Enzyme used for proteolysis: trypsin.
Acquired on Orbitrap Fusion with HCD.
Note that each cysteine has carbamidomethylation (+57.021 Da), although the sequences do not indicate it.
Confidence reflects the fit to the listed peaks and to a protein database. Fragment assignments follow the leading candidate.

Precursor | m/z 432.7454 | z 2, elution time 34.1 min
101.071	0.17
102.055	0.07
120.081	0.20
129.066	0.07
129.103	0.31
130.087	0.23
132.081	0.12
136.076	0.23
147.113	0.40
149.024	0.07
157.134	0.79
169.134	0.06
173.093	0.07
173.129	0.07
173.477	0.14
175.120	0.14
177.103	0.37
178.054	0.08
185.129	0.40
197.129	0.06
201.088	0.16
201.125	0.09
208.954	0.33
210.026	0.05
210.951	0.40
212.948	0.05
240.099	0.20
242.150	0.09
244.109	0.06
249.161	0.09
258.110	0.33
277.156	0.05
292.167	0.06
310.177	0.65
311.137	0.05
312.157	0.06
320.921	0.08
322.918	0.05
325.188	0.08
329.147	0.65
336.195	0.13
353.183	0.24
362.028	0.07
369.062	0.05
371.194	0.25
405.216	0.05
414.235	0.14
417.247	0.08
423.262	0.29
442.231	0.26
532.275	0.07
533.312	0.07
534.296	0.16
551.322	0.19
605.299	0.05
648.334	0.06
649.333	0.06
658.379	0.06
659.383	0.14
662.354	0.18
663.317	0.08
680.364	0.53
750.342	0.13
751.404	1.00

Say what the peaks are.
751.40,y6
157.13,a2
329.15,int AEQ
310.18,y2
680.36,y5
147.11,y1
185.13,b2
258.11,int EQ
129.10,y1-18
423.26,y3
442.23,b4
371.19,int EQL
353.18,int EQL-18
130.09,y1-17
136.08,immonium Y
240.10,int EQ-18
551.32,y4
662.35,y5-18
101.07,immonium Q
201.09,int AE
534.30,y4-17
414.24,a4
249.16,int LY-28
242.15,int QL
102.06,immonium E
173.09,int AE-28
533.31,y4-18
292.17,y2-18
311.14,int AEQ-18
277.16,int LY
405.22,int QLY

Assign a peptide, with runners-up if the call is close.
#1 LAEQLYK (confidence 99%)